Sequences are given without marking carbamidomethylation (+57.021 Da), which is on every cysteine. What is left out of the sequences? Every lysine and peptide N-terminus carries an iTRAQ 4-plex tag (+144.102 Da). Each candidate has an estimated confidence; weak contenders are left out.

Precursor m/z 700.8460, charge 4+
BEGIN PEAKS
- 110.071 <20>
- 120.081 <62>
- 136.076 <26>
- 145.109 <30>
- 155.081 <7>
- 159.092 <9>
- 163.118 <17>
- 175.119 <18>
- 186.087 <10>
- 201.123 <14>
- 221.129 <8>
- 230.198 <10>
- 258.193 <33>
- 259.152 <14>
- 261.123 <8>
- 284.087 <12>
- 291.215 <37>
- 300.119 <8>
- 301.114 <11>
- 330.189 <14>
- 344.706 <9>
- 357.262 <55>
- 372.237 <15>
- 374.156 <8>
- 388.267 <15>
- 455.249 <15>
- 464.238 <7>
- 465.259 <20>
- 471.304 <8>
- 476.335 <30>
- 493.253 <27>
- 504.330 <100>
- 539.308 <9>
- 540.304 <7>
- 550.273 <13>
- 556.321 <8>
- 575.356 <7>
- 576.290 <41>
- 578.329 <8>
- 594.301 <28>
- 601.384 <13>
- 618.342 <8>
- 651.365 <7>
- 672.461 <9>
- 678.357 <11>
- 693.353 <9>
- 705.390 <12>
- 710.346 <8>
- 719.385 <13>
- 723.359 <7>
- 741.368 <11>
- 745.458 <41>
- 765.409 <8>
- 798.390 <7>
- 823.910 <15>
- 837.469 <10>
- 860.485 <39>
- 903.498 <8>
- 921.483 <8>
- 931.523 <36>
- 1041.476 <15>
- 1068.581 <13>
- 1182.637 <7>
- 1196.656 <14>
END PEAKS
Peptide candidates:
1. GAGYTFGQDISETFNHAN[+0.9840]GLTLVSR 0.98
Modifications: deamidation on N18; Molecular formula: C120[13C]3H186N33[15N]O41; Calculated mass: 2799.3586 Da; Neutral mass: 2799.355 Da; Order not shown by the fragments: G1-G3, Q8-D9, S11-N15, G19-L20, T21-S24
Fragment annotation:
| m/z | ion |
|---|---|
| 120.081 | F immonium |
| 576.290 | b5-H2O+ |
| 745.458 | y7+ |
| 860.485 | y8+ |
| 931.523 | y9+ |
| 145.109 | tag ion |
| 594.301 | b5+ |
| 493.253 | b4+ |
| 136.076 | Y immonium |
| 465.259 | a4+ |
| 110.071 | H immonium |
| 175.119 | y1+ |
| 1041.476 | b9+ |
| 823.910 | y15++ |
| 330.189 | b3+ |
| 1068.581 | y10+ |
| 301.114 | int. GQD |
| 741.368 | b6+ |
| 723.359 | b6-H2O+ |
| 798.390 | b7+ |
| 575.356 | y5+ |

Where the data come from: Sampled organism(s): Mus musculus. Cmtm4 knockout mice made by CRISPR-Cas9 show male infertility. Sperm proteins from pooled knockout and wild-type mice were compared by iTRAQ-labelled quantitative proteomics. Conditions of this sample: material: sperm; itraq mix: Cmtm4 knockout and wild type. Proteins were proteolysed with trypsin. MS instrument: Q Exactive.